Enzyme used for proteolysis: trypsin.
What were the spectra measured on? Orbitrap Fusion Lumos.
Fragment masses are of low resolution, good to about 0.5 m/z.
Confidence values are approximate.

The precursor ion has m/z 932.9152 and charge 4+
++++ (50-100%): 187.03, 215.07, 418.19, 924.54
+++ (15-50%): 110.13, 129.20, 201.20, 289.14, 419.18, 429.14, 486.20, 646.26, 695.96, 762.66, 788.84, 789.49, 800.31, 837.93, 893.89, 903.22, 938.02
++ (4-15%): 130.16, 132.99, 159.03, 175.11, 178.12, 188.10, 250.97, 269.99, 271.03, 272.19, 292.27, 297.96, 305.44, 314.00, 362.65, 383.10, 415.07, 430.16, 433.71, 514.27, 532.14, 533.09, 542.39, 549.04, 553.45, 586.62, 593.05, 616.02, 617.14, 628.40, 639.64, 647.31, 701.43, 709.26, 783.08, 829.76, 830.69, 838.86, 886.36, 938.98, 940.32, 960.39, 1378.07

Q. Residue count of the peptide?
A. 32 residues.

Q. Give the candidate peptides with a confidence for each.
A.
#1 DVVDLC(cam)KEPGESDC(cam)HLAEVWC(cam)GSERPVADNER, confident

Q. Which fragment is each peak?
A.
175.11	y1 +R
418.19	y3 +NE
533.09	y4 +D
800.31	y7 +PVA
788.84	y13 2+
837.93	y14 2+ +V
938.02	y16 2+ +AE
709.26	y18 3+ +HL
762.66	y19 3+ +C(cam)
829.76	y21 3+ +SD
215.07	b2 +DV
314.00	b3 +V
429.14	b4 +D
542.39	b5 +L
1378.07	b24-H2O 2+
187.03	a2
514.27	a5
110.13	imm(H)
159.03	imm(W)
419.18	y3 M+1
430.16	b4 M+1

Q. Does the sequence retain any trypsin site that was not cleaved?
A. n = 1; after K7.

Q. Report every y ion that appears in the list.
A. y1, y3, y4, y7, y13, y14, y16, y18, y19 and y21.